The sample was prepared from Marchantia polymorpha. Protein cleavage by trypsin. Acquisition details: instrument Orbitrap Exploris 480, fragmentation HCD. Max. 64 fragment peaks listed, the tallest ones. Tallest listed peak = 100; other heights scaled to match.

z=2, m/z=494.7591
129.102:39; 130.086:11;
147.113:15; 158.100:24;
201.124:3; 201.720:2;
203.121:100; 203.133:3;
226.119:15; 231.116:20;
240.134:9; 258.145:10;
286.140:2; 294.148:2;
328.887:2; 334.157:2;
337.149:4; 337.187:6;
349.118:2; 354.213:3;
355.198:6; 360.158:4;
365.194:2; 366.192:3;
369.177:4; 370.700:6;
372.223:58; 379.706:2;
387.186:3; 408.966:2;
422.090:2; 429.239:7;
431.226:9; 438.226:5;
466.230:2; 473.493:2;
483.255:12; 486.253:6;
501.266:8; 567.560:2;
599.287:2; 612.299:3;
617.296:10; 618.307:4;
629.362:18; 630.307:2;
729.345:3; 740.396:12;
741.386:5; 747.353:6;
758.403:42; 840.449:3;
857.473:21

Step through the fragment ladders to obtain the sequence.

Precursor neutral mass is 987.504 Da (m/z 494.7591, charge state 2+).

With water plus a proton (19.018) as the starting point, the y ladder from the C-terminus reads:
y1 147.113: +128.095 = K
y3 372.223: +225.110 = a gap that could be P + Q
y4 501.266: +129.043 = E
y5 629.362: +128.096 = K
y6 758.403: +129.041 = E
y7 857.473: +99.070 = V
Difference between MH+ and the last y ion: 131.04 = M

b series (read from the N-terminus; start 1.007, a proton):
b2 231.116: +230.109 = a gap that could be E + T, or M + V
b3 360.158: +129.042 = E
b5 617.296: +257.138 = a gap that could be E + K, or R + T
From the final b ion to the whole peptide (MH+ minus water): 353.20 = an unread stretch

Result: MVEKE<gap 225.110>K, incomplete where a mass is shown.

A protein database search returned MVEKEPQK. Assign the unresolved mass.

PQ accounts for the 225.110 gap (calc. 225.111).
Calculated mass 987.506 Da; observed 987.504 Da.

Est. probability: 99%
Fragment matches: 129.102: y1-H2O | 130.086: y1-NH3 | 147.113: y1 | 203.121: a2 | 226.119: internal-PQ | 231.116: b2 | 258.145: y2-NH3 | 354.213: y3-H2O | 355.198: y3-NH3 | 360.158: b3 | 369.177: internal-EKE-H2O | 370.700: y6-H2O++ | 372.223: y3 | 379.706: y6++ | 387.186: internal-EKE | 429.239: y7++ | 483.255: y4-H2O | 486.253: internal-VEKE | 501.266: y4 | 599.287: b5-H2O | 617.296: b5 | 629.362: y5 | 740.396: y6-H2O | 758.403: y6 | 840.449: y7-NH3 | 857.473: y7